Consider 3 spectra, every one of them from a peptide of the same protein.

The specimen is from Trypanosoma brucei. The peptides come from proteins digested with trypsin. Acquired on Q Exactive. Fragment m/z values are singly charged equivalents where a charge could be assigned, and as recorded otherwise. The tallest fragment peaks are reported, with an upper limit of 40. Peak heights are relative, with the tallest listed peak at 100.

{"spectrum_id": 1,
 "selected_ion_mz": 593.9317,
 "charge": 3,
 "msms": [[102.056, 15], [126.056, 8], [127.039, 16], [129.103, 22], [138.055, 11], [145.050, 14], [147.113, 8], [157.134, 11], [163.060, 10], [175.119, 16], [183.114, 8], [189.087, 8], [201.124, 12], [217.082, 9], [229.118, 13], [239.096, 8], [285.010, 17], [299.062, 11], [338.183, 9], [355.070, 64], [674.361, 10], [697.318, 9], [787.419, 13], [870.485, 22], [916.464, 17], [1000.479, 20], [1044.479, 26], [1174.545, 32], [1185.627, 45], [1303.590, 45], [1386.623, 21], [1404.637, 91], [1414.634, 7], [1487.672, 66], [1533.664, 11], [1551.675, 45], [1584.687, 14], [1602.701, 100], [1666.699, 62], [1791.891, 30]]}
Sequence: LDM[+15.9949]TEEEERQEAQR - 0.99
Fragment annotation: 102.056 imm(E), 175.119 y1, 201.124 a2, 229.118 b2, 787.419 y6, 916.464 y7, 1174.545 y9, 1303.590 y10, 1386.623 y11-H2O, 1404.637 y11, 1487.672 y12-CH4SO, 1533.664 y12-H2O, 1551.675 y12, 1602.701 y13-CH4SO, 1666.699 y13

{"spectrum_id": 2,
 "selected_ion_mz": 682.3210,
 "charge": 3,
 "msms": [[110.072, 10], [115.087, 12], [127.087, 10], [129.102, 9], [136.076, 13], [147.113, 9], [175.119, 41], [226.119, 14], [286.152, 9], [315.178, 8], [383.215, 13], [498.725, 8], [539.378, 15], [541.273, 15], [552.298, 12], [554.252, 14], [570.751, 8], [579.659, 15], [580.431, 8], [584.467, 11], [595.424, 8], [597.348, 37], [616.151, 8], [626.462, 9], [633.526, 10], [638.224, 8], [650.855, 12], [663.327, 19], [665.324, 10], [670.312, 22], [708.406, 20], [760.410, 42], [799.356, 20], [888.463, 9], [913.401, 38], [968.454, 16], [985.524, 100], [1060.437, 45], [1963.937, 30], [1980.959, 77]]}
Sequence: RGTPEEENM[+15.9949]PQYTIAHR - 0.99
Fragment annotation: 110.072 imm(H), 136.076 imm(Y), 175.119 y1, 226.119 int(PQ), 315.178 b3, 383.215 y3, 541.273 b5, 597.348 y5, 670.312 b6, 760.410 y6, 799.356 b7, 888.463 y7, 913.401 b8, 985.524 y8, 1060.437 b9

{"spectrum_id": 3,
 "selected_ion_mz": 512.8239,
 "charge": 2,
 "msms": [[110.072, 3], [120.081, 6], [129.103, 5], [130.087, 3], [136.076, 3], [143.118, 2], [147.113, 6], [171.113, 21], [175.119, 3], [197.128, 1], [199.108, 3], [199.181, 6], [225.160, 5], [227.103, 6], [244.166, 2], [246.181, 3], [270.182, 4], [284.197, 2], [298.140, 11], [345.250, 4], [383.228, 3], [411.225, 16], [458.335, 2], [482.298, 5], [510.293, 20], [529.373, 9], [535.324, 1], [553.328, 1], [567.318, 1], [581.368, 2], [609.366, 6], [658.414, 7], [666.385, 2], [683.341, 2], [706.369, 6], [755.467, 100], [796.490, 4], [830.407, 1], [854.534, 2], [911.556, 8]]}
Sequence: IGVPEALVVK - 0.99
Fragment annotation: 129.103 y1-H2O, 130.087 y1-NH3, 143.118 a2, 147.113 y1, 171.113 b2, 197.128 int(VP), 199.108 int(PE-CO), 227.103 int(PE), 246.181 y2, 270.182 b3, 284.197 int(ALV), 298.140 int(PEA), 345.250 y3, 411.225 int(PEAL), 458.335 y4, 510.293 int(PEALV), 529.373 y5, 567.318 b6, 658.414 y6, 755.467 y7, 854.534 y8, 911.556 y9

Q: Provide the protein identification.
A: PIH1 N-terminal domain-containing protein (Tb10.389.0670, Q388W0).

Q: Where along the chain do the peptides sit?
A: RGTPEEENMPQYTIAHR (319-335), IGVPEALVVK (353-362), LDMTEEEERQEAQR (634-647).

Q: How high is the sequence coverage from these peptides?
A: They cover 41 of 694 residues (6%).